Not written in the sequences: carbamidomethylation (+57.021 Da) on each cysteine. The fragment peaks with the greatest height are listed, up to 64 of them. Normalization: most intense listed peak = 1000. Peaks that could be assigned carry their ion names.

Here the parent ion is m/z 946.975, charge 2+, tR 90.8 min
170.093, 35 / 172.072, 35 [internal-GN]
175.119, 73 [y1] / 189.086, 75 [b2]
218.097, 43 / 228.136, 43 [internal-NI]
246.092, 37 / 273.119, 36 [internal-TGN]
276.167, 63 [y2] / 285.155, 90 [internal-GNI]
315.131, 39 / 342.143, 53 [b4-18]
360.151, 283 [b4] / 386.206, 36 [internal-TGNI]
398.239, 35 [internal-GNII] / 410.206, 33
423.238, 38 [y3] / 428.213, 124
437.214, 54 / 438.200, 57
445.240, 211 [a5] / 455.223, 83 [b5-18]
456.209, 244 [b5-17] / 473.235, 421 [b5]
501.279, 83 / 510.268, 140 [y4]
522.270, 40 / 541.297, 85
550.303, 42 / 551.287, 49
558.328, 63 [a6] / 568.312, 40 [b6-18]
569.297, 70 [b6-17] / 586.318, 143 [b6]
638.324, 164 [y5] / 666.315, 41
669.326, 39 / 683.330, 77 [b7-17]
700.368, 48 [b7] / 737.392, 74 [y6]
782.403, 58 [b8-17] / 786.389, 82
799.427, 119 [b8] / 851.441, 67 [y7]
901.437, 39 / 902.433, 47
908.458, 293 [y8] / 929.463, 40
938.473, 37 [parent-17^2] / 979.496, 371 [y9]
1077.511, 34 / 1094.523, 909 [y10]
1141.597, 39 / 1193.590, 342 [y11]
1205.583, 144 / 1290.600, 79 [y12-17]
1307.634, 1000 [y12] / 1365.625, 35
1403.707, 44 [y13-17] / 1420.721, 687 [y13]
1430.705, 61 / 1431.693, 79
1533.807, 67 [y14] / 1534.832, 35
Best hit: STGNIINVDAGNVQSFTR, near certain
Modifications: none
Theoretical neutral mass: 1891.9388 Da
Matched intensity: 82%
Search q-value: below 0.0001
Observed mass: 1891.935 Da
Residues whose order the peaks leave open: S1-T2, G3-N4

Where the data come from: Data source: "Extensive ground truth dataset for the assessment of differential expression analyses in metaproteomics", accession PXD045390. The digest was prepared with trypsin. Mass spectrometer Orbitrap Exploris 480, fragmentation HCD.